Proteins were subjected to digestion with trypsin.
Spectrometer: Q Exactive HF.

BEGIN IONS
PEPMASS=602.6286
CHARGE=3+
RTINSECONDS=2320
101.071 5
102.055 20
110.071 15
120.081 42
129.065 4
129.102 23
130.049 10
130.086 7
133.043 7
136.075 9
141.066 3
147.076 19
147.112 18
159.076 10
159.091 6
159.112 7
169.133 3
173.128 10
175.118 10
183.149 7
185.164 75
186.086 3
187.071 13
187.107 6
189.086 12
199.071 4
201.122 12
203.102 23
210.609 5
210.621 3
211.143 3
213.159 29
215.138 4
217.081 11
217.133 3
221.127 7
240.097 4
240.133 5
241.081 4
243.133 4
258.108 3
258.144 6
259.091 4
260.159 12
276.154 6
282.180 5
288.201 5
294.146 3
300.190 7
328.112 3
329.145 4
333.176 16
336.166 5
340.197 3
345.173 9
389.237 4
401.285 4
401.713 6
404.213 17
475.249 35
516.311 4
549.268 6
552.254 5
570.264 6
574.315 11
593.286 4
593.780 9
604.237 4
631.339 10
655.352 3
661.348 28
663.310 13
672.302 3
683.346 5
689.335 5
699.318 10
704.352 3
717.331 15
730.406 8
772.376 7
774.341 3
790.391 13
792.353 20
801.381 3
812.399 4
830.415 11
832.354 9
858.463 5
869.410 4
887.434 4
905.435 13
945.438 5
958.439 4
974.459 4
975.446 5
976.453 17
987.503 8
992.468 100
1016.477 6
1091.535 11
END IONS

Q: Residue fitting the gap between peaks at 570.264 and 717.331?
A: A difference of 147.067 is observed; it matches phenylalanine (F), residue mass 147.068.

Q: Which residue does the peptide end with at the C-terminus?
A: It is lysine (K).

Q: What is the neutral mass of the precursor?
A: 1804.864 Da; that is (m/z − 1.00728) times 3.

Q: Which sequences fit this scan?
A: {"FPTHSFIGEESVAAGEK": "high"}

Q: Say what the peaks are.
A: 147.112 -> y1, 276.154 -> y2, 333.176 -> y3, 404.213 -> y4, 475.249 -> y5, 574.315 -> y6, 661.348 -> y7, 790.391 -> y8, 976.453 -> y10, 570.264 -> b5, 717.331 -> b6, 830.415 -> b7, 887.434 -> b8, 1016.477 -> b9, 129.102 -> y1-H2O, 130.086 -> y1-NH3, 258.144 -> y2-H2O, 772.376 -> y8-H2O, 958.439 -> y10-H2O, 552.254 -> b5-H2O, 699.318 -> b6-H2O, 812.399 -> b7-H2O, 217.133 -> a2, 689.335 -> a6, 240.097 -> int(AGE-H2O), 258.108 -> int(AGE), 329.145 -> int(AAGE), 336.166 -> int(PTH), 683.346 -> int(PTHSFI), 102.055 -> Imm-E, 110.071 -> Imm-H, 120.081 -> Imm-F

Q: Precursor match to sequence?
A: Calculated m/z 602.6283 implies an error of +0.4 ppm.

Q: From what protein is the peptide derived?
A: Inositol-1-monophosphatase (LOC116296610, A0A6P8I709, Actinia tenebrosa), residues 62 to 78.

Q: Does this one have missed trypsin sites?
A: No site was missed.

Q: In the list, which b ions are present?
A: b5, b6, b7, b8 and b9.